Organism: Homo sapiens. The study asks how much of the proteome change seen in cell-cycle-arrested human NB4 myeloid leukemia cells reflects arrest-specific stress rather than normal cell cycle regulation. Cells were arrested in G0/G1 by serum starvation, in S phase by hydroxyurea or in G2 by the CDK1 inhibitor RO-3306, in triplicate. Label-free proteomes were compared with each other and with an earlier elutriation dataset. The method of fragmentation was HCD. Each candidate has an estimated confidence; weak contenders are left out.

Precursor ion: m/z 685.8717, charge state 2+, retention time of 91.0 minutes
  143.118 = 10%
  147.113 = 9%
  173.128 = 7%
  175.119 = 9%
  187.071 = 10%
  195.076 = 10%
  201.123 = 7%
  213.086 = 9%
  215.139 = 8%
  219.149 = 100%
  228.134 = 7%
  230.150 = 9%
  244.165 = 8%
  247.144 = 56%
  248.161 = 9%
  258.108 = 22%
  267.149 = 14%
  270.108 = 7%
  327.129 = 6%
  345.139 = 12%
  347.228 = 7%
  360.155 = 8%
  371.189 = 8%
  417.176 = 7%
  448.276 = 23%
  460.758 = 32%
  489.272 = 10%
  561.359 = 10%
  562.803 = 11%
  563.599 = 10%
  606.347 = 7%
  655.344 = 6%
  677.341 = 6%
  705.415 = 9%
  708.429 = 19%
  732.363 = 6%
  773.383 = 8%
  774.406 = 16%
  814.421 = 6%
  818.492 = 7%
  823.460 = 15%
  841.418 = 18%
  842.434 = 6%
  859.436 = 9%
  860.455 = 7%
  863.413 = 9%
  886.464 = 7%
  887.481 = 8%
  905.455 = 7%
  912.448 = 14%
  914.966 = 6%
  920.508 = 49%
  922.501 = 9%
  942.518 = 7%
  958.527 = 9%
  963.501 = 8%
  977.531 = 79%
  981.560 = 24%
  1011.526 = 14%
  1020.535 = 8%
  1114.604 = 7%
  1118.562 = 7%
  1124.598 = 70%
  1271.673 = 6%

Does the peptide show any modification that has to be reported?
Nope.

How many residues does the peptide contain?
12 residues in total.

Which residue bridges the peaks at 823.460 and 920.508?
The match is proline (P): gap 97.048, residue mass 97.053.

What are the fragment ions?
{"147.11": "y1 +K", "248.16": "y2 +T", "347.23": "y3 +V", "448.28": "y4 +T", "561.36": "y5 +I", "708.43": "y6 +F", "823.46": "y7 +D", "920.51": "y8 +P", "460.76": "y8++", "977.53": "y9 +G", "489.27": "y9++", "1124.60": "y10 +F", "562.80": "y10++", "1271.67": "y11 +F", "247.14": "b2 +VF", "230.15": "y2-H2O", "905.46": "b8-H2O", "219.15": "a2", "173.13": "internal-TV-CO", "201.12": "internal-TV", "213.09": "internal-PD", "215.14": "internal-IT", "270.11": "internal-GPD", "360.16": "internal-PDF", "417.18": "internal-FGPD"}

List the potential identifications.
VFFGPDFITVTK
Reliability: 99%

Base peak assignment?
The ion observed at m/z 219.149 is a2. It represents the first 2 residues (VF), charge 1+, minus CO.

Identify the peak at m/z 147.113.
The peak at m/z 147.113 is assigned to y1, which represents the last residue (K), charge 1+.

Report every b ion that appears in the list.
b2.